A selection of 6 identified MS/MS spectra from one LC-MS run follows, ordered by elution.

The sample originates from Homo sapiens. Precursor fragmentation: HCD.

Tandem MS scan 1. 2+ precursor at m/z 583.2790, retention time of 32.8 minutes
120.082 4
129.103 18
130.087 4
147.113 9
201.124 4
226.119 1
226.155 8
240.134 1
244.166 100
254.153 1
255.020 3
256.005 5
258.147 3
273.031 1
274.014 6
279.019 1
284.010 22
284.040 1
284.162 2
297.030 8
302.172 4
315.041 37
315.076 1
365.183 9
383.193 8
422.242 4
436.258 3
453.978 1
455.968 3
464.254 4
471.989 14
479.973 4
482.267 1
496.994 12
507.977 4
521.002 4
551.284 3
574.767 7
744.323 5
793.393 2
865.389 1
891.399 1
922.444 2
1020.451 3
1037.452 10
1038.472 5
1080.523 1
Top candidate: KDENQEFQK
Confidence in the match: firm, 99%
Also possible: none found
Elemental formula: C49H76N14O19
Error: +2.0 ppm
From protein: Guanylate-binding protein 6 (GBP6, Q6ZN66)
What each peak is: 120.082 -> immonium F | 129.103 -> y1-H2O | 130.087 -> y1-NH3 | 147.113 -> y1 | 226.119 -> b2-H2O | 258.147 -> y2-NH3 | 422.242 -> y3 | 551.284 -> y4 | 574.767 -> precursor-NH3²⁺ | 744.323 -> b6 | 793.393 -> y6 | 891.399 -> b7 | 922.444 -> y7 | 1020.451 -> y8-NH3 | 1037.452 -> y8

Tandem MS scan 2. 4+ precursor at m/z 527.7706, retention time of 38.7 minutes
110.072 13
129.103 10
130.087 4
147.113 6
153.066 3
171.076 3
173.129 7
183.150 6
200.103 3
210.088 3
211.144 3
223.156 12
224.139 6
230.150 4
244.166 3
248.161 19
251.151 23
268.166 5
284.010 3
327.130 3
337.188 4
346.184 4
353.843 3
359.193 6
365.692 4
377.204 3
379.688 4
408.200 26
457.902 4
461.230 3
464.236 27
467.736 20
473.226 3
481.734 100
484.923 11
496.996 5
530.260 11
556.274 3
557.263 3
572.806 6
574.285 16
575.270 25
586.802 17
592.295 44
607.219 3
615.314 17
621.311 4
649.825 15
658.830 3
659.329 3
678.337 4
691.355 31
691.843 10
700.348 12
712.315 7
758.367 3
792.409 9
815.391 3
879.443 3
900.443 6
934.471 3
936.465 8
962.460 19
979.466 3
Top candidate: HLAGQNHGFPLGSTVQSETK
Confidence in the match: firm, 99%
Also possible: none found
Elemental formula: C91H142N28O30
Error: +4.1 ppm
From protein: Guanylate-binding protein 6 (GBP6, Q6ZN66)
What each peak is: 110.072 -> immonium H | 129.103 -> y1-H2O | 130.087 -> y1-NH3 | 147.113 -> y1 | 183.150 -> int PL-CO | 211.144 -> int PL | 223.156 -> a2 | 230.150 -> y2-H2O | 248.161 -> y2 | 251.151 -> b2 | 268.166 -> int PLG | 346.184 -> y6²⁺ | 353.843 -> b10³⁺ | 359.193 -> y3-H2O | 377.204 -> y3 | 379.688 -> b7²⁺ | 408.200 -> b8²⁺ | 464.236 -> y4 | 481.734 -> b9²⁺ | 530.260 -> b10²⁺ | 574.285 -> y5-H2O | 575.270 -> y5-NH3 | 586.802 -> b11²⁺ | 592.295 -> y5 | 615.314 -> b12²⁺ | 621.311 -> b6 | 649.825 -> b13-H2O²⁺ | 658.830 -> b13²⁺ | 659.329 -> b13²⁺ iso1 | 700.348 -> b14-H2O²⁺ | 758.367 -> b7 | 792.409 -> y7 | 815.391 -> b8 | 879.443 -> y8 | 934.471 -> a9 | 936.465 -> y9 | 962.460 -> b9

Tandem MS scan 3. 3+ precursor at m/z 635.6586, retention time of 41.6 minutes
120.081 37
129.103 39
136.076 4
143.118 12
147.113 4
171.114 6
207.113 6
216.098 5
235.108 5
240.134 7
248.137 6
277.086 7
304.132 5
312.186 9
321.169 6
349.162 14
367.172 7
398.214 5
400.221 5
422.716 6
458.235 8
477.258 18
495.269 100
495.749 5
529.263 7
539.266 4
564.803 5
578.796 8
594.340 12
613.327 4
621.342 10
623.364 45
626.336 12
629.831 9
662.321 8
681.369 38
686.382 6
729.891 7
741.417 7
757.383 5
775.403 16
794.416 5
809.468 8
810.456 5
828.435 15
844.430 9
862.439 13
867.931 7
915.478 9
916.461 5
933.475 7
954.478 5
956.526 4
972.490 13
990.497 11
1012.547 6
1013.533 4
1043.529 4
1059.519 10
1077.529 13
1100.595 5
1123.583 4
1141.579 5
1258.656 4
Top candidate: KGLM[Oxidation]ESISAGSFSVPGGHK
Confidence in the match: firm, 99%
Also possible: none found
Elemental formula: C82H133N23O27S
Error: +4.1 ppm
From protein: Guanylate-binding protein 6 (GBP6, Q6ZN66)
What each peak is: 120.081 -> immonium F | 129.103 -> y1-H2O | 143.118 -> int GL-CO | 147.113 -> y1 | 171.114 -> int GL | 207.113 -> int SF-CO | 216.098 -> int SAG | 235.108 -> int SF | 248.137 -> y5²⁺ | 277.086 -> int M[Oxidation]E | 349.162 -> int PGGH | 398.214 -> y4 | 422.716 -> b8-H2O²⁺ | 458.235 -> y9²⁺ | 495.269 -> y5 | 495.749 -> b10²⁺ | 539.266 -> b11²⁺ | 594.340 -> y6 | 613.327 -> y13-H2O²⁺ | 662.321 -> b6 | 681.369 -> y7 | 757.383 -> b7-H2O | 775.403 -> b7 | 828.435 -> y8 | 844.430 -> b8-H2O | 862.439 -> b8 | 915.478 -> y9 | 933.475 -> b9 | 954.478 -> y10-H2O | 972.490 -> y10 | 990.497 -> b10 | 1013.533 -> b11-CH4SO | 1043.529 -> y11 | 1059.519 -> b11-H2O | 1077.529 -> b11

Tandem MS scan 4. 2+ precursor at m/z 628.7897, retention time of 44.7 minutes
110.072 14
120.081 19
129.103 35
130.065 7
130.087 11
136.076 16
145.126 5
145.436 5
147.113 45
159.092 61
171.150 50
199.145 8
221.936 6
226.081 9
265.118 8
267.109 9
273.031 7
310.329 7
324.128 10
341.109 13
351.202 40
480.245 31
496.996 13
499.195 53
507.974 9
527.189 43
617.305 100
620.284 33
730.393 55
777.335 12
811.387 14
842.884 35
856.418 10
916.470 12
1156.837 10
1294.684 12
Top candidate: [Gln->pyro-Glu]-QNDWLHEGFK
Confidence in the match: firm, 99%
Also possible: none found
Elemental formula: C58H77N15O17
Error: +2.1 ppm
From protein: Guanylate-binding protein 6 (GBP6, Q6ZN66)
What each peak is: 110.072 -> immonium H | 120.081 -> immonium F | 129.103 -> y1-H2O | 130.087 -> y1-NH3 | 147.113 -> y1 | 159.092 -> immonium W | 226.081 -> b2 | 267.109 -> int HE | 324.128 -> int HEG | 341.109 -> b3 | 351.202 -> y3 | 480.245 -> y4 | 499.195 -> a4 | 527.189 -> b4 | 617.305 -> y5 | 730.393 -> y6 | 777.335 -> b6 | 916.470 -> y7

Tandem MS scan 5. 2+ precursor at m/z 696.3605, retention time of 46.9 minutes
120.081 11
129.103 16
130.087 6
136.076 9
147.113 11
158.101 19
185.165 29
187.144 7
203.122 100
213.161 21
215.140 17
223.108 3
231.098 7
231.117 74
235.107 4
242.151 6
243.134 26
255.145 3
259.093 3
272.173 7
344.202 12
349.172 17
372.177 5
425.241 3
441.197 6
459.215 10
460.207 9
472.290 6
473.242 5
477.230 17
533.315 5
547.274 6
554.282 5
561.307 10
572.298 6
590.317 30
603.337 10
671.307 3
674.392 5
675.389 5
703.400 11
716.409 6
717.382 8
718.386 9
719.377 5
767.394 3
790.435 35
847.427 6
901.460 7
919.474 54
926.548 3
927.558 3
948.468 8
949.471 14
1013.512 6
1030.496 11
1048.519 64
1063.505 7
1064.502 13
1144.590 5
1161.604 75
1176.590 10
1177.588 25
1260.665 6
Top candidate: MVIEESILQSDK
Confidence in the match: firm, 99%
Also possible: none found
Elemental formula: C59H102N14O22S
Error: +3.6 ppm
From protein: Guanylate-binding protein 6 (GBP6, Q6ZN66)
What each peak is: 129.103 -> y1-H2O | 130.087 -> y1-NH3 | 147.113 -> y1 | 185.165 -> int VI-CO | 203.122 -> a2 | 213.161 -> int VI | 215.140 -> int IE-CO | 231.098 -> int EE-CO | 231.117 -> b2 | 242.151 -> int LQ | 243.134 -> int IE | 259.093 -> int EE | 344.202 -> b3 | 349.172 -> y3 | 372.177 -> int IEE | 459.215 -> y4-H2O | 460.207 -> y4-NH3 | 473.242 -> b4 | 477.230 -> y4 | 572.298 -> y5-H2O | 590.317 -> y5 | 671.307 -> b6-H2O | 703.400 -> y6 | 790.435 -> y7 | 901.460 -> y8-H2O | 919.474 -> y8 | 1030.496 -> y9-H2O | 1048.519 -> y9 | 1144.590 -> y10-NH3 | 1161.604 -> y10 | 1260.665 -> y11

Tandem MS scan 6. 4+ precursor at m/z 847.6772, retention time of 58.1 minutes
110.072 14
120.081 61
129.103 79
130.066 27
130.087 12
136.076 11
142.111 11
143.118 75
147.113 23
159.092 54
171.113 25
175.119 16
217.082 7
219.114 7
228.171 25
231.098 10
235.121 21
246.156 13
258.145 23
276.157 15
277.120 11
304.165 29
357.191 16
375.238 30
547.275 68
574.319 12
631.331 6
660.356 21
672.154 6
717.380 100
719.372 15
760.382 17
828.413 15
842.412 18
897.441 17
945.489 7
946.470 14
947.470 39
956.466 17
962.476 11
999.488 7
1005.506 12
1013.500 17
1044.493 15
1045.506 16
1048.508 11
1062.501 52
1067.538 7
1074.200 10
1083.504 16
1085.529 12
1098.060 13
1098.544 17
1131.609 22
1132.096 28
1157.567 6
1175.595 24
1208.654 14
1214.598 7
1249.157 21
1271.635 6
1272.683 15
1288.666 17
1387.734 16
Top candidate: IWM[Oxidation]WC[Carbamidomethyl]VPHPSKPNHTLVLLDTEGLGDVEK
Confidence in the match: good, 90%
Also possible: none found
Elemental formula: C153H235N39O44S2
Error: +0.2 ppm
From protein: Guanylate-binding protein 6 (GBP6, Q6ZN66)
What each peak is: 110.072 -> immonium H | 129.103 -> y1-H2O | 130.066 -> y2-NH3²⁺ | 130.087 -> y1-NH3 | 143.118 -> int GL-CO | 147.113 -> y1 | 159.092 -> immonium W | 171.113 -> int GL | 217.082 -> int DT | 231.098 -> int TE | 235.121 -> int PH | 258.145 -> y2-H2O | 276.157 -> y2 | 547.275 -> y5 | 660.356 -> y6 | 717.380 -> y7 | 828.413 -> y8-H2O | 947.470 -> y9 | 1044.493 -> y10-H2O | 1045.506 -> y10-H2O iso1 | 1062.501 -> y10 | 1098.060 -> b18-H2O²⁺ | 1098.544 -> b18-NH3²⁺ | 1131.609 -> y21²⁺ | 1157.567 -> y11-H2O | 1175.595 -> y11 | 1271.635 -> b21²⁺ | 1288.666 -> y12 | 1387.734 -> y13